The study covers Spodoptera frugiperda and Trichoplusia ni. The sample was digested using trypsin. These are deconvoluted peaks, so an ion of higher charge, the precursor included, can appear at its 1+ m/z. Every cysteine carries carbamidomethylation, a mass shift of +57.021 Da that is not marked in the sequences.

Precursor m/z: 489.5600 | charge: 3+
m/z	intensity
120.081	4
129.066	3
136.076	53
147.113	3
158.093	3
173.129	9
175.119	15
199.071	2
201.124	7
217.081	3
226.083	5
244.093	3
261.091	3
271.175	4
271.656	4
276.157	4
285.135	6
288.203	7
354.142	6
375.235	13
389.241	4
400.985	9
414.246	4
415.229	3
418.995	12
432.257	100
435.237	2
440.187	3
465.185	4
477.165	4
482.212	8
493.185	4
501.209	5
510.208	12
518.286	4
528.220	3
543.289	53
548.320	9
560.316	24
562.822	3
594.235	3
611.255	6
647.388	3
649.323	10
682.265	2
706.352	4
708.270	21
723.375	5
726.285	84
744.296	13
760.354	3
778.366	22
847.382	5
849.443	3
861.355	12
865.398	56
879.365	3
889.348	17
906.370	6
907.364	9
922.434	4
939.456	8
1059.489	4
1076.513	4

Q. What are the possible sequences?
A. ENFHTDYQGSLR - very strong, 99%

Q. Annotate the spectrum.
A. 175.119 -> y1; 288.203 -> y2; 375.235 -> y3; 432.257 -> y4; 560.316 -> y5; 723.375 -> y6; 939.456 -> y8; 1076.513 -> y9; 244.093 -> b2; 528.220 -> b4; 744.296 -> b6; 907.364 -> b7; 158.093 -> y1-17; 271.175 -> y2-17; 414.246 -> y4-18; 415.229 -> y4-17; 543.289 -> y5-17; 271.656 -> y5-18^2+; 706.352 -> y6-17; 922.434 -> y8-17; 1059.489 -> y9-17; 226.083 -> b2-18; 510.208 -> b4-18; 611.255 -> b5-18; 726.285 -> b6-18; 889.348 -> b7-18; 879.365 -> a7; 173.129 -> int. SL-28; 199.071 -> int. TD-18; 201.124 -> int. SL; 217.081 -> int. TD; 285.135 -> int. FH; 354.142 -> int. HTD; 501.209 -> int. FHTD; 120.081 -> Imm-F; 136.076 -> Imm-Y

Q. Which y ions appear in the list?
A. y1, y2, y3, y4, y5, y6, y8 and y9.

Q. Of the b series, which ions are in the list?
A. b2, b4, b6 and b7.

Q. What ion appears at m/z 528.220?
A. That peak, m/z 528.220, is b4: the first 4 residues (ENFH), charge 1+.